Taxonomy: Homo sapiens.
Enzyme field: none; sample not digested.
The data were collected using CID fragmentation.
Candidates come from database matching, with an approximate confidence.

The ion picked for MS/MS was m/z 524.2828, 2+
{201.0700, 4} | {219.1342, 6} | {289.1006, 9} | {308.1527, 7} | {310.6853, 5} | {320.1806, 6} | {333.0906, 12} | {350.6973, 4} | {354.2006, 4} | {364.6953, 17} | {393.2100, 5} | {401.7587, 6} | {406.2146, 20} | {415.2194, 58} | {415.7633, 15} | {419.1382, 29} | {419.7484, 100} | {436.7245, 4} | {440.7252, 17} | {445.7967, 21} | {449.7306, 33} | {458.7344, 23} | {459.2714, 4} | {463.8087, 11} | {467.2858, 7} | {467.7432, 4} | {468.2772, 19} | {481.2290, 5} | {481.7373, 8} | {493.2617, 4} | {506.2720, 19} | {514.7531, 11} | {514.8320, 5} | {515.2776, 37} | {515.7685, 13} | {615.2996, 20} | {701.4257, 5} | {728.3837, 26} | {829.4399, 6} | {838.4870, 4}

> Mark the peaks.
219.1342 y2
308.1527 b5²⁺
320.1806 y3
364.6953 b6²⁺
406.2146 b7-H2O²⁺
415.2194 b7²⁺
449.7306 b8-H2O²⁺
458.7344 b8²⁺
515.2776 precursor-H2O²⁺
515.7685 precursor-NH3²⁺
615.2996 b5
728.3837 b6

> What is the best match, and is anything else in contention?
SRFSHLTSL
How sure: 0.99

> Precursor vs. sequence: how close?
Against the calculated m/z of 524.2827, the error is +0.1 ppm.

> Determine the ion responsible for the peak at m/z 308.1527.
mz=308.1527; ion=b5²⁺; description=the first 5 residues (SRFSH), charge 2+

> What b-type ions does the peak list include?
b5, b6, b7 and b8.

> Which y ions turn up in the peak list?
y2 and y3.